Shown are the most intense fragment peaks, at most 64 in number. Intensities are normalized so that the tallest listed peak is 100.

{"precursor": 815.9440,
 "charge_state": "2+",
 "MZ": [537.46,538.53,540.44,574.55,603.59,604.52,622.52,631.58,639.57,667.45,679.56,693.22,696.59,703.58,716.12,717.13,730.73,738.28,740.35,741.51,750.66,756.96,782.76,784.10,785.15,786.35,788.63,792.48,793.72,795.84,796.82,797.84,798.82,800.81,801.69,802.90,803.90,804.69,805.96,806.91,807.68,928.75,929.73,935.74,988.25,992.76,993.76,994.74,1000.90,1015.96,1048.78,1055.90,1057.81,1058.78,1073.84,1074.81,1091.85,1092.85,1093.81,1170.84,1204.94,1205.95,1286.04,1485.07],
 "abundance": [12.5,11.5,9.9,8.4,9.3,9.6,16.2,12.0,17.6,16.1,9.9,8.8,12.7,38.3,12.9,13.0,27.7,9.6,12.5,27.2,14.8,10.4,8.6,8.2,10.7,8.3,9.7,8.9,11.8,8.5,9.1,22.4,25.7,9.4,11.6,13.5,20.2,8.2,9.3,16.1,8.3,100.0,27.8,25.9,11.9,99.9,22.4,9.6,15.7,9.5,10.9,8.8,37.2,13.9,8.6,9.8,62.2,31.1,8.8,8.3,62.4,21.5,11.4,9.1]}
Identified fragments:
- 992.76: y9
- 1204.94: y11
- 1091.85: y10
- 1092.85: y10 iso1
- 935.74: y8
- 993.76: y9 iso1
- 1205.95: y11 iso1
- 639.57: b7
- 622.52: b7-NH3
- 750.66: y6
- 696.59: b8
- 793.72: b9-NH3
- 540.44: b6
- 679.56: b8-NH3
- 1074.81: y10-NH3
- 738.28: y14++
- 603.59: y5
- 1485.07: b15
Peptide: GVNGVIVGNAFDELVK
P(correct): 0.99
Modifications: none; Elemental formula: C73H119N19O23; Theoretical neutral mass: 1629.8726 Da; Precursor mass error: +0.5 ppm; Share of listed intensity explained: 39%; Bond coverage: 8 of 15; Taxon: Selaginella moellendorffii; Measured neutral mass: 1629.873 Da; Order taken from the database: G1-V2, N3-V5, N9-A10, D12-V15

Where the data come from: Sample: Selaginella moellendorffii. Recorded for this sample: run type: fraction series; material: green tissue; extract: native protein extract, size exclusion chromatography; fraction: SEC fraction 23. The enzyme used for digestion was trypsin. Which instrument? Orbitrap Fusion Lumos. Fragment m/z values are accurate only to about 0.5.